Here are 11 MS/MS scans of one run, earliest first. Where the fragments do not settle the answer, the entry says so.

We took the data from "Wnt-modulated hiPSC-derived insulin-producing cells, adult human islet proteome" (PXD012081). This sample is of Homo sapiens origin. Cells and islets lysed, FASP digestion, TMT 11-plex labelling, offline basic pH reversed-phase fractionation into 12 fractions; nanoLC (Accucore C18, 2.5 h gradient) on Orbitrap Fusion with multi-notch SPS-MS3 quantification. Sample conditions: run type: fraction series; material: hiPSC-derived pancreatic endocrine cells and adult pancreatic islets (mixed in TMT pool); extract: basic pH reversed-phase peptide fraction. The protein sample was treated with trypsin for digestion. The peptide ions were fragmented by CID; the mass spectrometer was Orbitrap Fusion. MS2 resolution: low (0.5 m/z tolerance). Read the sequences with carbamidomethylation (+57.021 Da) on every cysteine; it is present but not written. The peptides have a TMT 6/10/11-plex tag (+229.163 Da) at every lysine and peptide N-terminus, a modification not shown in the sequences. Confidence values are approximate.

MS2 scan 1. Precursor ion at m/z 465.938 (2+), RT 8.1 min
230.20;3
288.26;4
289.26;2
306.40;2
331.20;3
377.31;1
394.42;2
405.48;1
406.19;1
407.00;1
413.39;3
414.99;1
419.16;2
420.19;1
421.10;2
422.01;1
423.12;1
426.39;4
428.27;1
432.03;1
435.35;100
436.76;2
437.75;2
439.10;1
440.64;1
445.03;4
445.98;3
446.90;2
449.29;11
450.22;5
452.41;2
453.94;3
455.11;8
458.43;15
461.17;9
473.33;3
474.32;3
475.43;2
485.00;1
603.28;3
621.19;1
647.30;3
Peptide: unassigned

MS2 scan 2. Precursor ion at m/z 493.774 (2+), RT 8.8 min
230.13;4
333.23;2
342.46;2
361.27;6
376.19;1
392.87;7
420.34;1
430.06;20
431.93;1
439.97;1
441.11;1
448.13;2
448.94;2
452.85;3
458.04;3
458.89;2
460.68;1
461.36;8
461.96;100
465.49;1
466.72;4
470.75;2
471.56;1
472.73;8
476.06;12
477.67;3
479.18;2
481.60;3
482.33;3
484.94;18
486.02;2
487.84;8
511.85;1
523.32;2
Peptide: no reliable match

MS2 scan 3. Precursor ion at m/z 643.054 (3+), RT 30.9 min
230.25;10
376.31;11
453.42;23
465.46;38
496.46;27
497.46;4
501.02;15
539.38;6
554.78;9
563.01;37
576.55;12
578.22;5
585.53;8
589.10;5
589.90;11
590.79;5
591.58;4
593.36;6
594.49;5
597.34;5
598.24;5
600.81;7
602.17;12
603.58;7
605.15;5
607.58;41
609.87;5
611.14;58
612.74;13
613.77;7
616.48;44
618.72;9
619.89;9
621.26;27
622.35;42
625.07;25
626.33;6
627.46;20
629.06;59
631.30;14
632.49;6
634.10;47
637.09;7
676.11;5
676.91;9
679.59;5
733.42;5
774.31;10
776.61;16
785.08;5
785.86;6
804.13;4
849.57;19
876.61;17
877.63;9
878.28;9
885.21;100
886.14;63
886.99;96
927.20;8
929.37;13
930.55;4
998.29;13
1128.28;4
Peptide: none found

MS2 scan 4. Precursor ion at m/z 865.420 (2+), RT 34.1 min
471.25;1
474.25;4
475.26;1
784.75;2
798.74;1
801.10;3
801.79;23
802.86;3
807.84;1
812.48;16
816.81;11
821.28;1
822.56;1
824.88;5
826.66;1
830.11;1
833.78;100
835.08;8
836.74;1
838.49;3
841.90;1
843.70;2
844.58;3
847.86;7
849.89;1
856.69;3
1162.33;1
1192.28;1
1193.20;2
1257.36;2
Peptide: SSTAM[Oxidation]TVM[Oxidation]ADLGER
Probability: 0.60
Assigned peaks:
824.88: b6
856.69: precursor-H2O++

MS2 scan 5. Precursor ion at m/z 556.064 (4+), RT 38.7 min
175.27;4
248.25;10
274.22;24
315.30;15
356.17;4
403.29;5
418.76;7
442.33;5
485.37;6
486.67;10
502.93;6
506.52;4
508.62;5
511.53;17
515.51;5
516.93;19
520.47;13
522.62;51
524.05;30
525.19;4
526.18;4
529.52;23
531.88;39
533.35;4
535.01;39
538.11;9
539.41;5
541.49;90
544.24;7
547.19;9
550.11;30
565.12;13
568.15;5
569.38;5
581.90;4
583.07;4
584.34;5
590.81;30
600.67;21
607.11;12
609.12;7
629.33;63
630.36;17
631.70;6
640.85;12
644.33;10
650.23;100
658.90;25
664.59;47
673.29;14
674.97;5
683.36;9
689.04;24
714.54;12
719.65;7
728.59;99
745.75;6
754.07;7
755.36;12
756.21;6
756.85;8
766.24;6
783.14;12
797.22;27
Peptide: no confident match

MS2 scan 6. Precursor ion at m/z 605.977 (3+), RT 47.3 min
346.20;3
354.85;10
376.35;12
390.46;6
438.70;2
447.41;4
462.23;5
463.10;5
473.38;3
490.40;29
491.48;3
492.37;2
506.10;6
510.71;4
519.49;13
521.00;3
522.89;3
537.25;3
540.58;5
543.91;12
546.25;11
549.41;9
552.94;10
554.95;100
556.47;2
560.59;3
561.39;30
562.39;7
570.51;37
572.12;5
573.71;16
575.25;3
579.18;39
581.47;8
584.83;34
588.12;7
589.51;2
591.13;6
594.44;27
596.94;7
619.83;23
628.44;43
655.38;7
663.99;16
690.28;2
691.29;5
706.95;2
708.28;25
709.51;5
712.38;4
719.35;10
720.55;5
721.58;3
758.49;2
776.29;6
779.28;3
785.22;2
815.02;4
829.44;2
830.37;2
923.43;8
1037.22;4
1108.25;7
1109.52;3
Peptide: FDNIGM[Oxidation]NAM[Oxidation]ANK
Probability: 0.99
Formula: C71[13C]8H128N18[15N]2O24S2
Intensity explained: 50%
Assigned peaks:
376.35: y1
490.40: y2
561.39: y3
708.28: y4
354.85: y4++
779.28: y5
447.41: y6++
549.41: y8++
719.35: b4
776.29: b5
923.43: b6
462.23: b6++
519.49: b7++
554.95: b8++
628.44: b9++
663.99: b10++
546.25: b8-H2O++ or b8-NH3++
491.48: y2 13C
562.39: y3 13C

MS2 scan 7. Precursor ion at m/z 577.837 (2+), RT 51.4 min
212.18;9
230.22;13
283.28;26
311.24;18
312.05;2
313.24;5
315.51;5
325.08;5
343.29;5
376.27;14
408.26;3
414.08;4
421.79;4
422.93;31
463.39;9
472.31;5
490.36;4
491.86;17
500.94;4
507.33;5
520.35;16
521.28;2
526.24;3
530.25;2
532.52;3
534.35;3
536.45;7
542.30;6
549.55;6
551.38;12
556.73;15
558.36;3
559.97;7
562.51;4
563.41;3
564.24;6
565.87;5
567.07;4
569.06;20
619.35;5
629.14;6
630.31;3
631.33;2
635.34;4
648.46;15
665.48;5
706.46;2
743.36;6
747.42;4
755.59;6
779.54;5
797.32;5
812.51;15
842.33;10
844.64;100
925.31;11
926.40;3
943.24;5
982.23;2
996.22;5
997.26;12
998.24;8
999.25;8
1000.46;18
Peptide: unidentified

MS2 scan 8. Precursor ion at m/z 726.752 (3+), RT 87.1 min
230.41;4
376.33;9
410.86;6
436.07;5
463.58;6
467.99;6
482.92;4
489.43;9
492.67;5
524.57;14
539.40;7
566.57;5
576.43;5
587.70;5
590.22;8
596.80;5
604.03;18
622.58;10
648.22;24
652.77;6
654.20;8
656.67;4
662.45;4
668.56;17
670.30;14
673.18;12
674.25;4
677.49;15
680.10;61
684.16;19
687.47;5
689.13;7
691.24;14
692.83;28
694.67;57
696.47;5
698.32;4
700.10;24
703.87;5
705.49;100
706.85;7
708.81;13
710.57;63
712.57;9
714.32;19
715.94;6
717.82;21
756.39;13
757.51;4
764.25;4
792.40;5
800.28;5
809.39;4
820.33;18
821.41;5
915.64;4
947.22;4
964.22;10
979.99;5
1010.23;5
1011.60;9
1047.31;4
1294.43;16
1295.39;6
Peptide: KM[Oxidation]AELPVDPM[Oxidation]LSK
Probability: 0.30
Assigned peaks:
376.33: y1
576.43: y3
820.33: y5
410.86: y5++
566.57: y8++
687.47: y10++
524.57: b5++
622.58: b7++
680.10: b8++
705.49: y4-H2O
821.41: y5 13C

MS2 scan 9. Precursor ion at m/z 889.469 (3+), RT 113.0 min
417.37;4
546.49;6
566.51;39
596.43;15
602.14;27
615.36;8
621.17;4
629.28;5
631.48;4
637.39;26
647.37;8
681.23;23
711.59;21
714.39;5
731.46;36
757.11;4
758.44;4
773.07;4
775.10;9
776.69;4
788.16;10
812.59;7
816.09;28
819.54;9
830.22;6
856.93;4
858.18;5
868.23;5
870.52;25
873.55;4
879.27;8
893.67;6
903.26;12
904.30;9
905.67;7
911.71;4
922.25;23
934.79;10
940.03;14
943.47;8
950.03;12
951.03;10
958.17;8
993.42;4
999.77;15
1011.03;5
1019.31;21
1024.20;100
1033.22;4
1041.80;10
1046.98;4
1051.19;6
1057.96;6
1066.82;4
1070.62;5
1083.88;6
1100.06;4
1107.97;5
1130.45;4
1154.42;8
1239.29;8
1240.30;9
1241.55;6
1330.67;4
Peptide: none found

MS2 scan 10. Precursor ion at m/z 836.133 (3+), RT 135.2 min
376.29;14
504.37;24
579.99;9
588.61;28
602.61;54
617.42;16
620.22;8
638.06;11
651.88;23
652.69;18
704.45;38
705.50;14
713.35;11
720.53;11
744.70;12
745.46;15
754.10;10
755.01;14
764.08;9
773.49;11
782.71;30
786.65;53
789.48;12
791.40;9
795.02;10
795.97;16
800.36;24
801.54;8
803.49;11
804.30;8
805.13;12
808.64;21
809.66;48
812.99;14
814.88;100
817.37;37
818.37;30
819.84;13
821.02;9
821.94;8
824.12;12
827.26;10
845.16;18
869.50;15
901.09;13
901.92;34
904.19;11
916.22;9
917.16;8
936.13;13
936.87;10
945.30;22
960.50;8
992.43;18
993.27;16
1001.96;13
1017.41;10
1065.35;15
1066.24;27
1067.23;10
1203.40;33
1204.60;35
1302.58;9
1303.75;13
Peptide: unidentified

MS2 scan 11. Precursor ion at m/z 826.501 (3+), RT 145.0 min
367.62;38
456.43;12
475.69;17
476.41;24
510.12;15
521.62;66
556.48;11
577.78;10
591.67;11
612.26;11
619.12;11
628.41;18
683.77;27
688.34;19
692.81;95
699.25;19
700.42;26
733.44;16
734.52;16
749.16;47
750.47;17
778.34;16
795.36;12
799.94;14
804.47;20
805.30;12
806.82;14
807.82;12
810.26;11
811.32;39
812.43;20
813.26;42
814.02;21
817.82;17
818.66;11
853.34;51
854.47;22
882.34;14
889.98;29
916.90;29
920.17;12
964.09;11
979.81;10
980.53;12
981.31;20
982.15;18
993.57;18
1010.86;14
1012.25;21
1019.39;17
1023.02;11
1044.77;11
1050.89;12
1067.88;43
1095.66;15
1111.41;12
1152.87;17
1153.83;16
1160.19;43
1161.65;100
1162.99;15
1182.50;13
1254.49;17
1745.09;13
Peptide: LKPEDITQIQPQQLVLR
Probability: 0.85
Formula: C106[13C]8H195N27[15N]2O31
Intensity explained: 34%
Assigned peaks:
853.34: y7
612.26: y10++
889.98: y15++
1067.88: y16++
700.42: b2
521.62: b5++
577.78: b6++
692.81: b8++
749.16: b9++
813.26: b10++
1095.66: b15++
980.53: b13-H2O++
628.41: y5 or b7++
854.47: y7 13C